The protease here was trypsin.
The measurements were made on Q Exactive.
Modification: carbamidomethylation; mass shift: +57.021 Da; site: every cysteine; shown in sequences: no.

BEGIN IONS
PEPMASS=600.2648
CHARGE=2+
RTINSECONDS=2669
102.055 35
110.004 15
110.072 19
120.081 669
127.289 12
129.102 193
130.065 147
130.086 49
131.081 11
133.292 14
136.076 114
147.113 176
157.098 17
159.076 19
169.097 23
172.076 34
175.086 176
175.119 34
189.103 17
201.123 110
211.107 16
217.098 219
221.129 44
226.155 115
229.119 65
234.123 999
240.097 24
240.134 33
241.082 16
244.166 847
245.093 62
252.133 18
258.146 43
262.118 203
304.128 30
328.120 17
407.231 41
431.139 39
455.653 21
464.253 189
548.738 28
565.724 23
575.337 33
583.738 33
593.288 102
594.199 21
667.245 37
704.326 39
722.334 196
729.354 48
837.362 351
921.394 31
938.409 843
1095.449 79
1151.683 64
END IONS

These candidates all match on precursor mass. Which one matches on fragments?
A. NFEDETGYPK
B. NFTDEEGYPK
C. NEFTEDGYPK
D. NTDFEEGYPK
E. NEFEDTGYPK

B, sequence NFTDEEGYPK. Matched b and y ion counts: 6 for A, 9 for B, 4 for C, 6 for D and 4 for E.

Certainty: 99%
Peak labels: y1 147.113 | y2 244.166 | y3 407.231 | y4 464.253 | y5 593.288 | y6 722.334 | y7 837.362 | y8 938.409 | b2 262.118 | y1-H2O 129.102 | y1-NH3 130.086 | y2-H2O 226.155 | y6-H2O 704.326 | b2-NH3 245.093 | a2 234.123 | DEEG internal 431.139 | E immonium 102.055 | F immonium 120.081 | Y immonium 136.076